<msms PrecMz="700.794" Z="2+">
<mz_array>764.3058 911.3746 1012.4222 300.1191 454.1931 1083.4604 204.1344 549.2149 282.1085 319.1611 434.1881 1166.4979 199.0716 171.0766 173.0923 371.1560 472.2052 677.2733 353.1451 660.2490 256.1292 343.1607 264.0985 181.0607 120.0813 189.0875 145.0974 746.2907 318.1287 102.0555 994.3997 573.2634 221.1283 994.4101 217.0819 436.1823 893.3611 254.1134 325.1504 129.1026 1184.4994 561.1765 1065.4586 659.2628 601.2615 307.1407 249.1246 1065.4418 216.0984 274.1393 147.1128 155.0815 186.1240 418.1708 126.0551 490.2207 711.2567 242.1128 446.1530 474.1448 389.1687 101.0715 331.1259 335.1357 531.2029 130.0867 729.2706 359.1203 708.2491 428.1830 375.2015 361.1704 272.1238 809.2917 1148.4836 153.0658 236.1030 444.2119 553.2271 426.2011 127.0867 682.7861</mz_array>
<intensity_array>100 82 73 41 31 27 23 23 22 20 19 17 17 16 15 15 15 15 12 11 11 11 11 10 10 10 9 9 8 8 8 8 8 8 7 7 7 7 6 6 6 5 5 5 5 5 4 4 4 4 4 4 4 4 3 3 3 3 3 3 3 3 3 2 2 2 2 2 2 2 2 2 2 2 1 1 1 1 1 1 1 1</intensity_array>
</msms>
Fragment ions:
147.1128: y_1+
204.1344: y_2+
319.1611: y_3+
434.1881: y_4+
549.2149: y_5+
677.2733: y_6+
764.3058: y_7+
911.3746: y_8+
1012.4222: y_9+
1083.4604: y_10+
1184.4994: y_11+
217.0819: b_2+
318.1287: b_3+
389.1687: b_4+
129.1026: y_1-H2O+
130.0867: y_1-NH3+
186.1240: y_2-H2O+
531.2029: y_5-H2O+
659.2628: y_6-H2O+
660.2490: y_6-NH3+
746.2907: y_7-H2O+
893.3611: y_8-H2O+
994.4101: y_9-H2O+
1065.4418: y_10-H2O+
1166.4979: y_11-H2O+
199.0716: b_2-H2O+
300.1191: b_3-H2O+
371.1560: b_4-H2O+
472.2052: b_5-H2O+
102.0555: a_1+
189.0875: a_2+
361.1704: a_4+
145.0974: int(TA-CO)
155.0815: int(TA-H2O)
173.0923: int(TA)
216.0984: int(SQ)
221.1283: int(TF-CO)
249.1246: int(TF)
256.1292: int(TAT-H2O)
274.1393: int(TAT)
331.1259: int(SQD)
359.1203: int(QDD)
446.1530: int(SQDD)
474.1448: int(QDDD)
101.0715: immonium Q
120.0813: immonium F
Sequences that fit:
- ESTATFSQDDDGK	high
Modifications: none
Monoisotopic mass: 1399.5739 Da
Bonds covered: 11 of 12
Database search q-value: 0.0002
Order taken from the database: E1-S2

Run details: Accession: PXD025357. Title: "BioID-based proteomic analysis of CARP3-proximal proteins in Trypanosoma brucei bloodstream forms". The sample was sourced from Trypanosoma brucei. Sample conditions: material: cells; time: bloodstream form. The protein sample was treated with trypsin for digestion. Note that the instrument was Q Exactive. Multiply charged fragments may be listed at their singly charged m/z, since the data were charge-deconvoluted.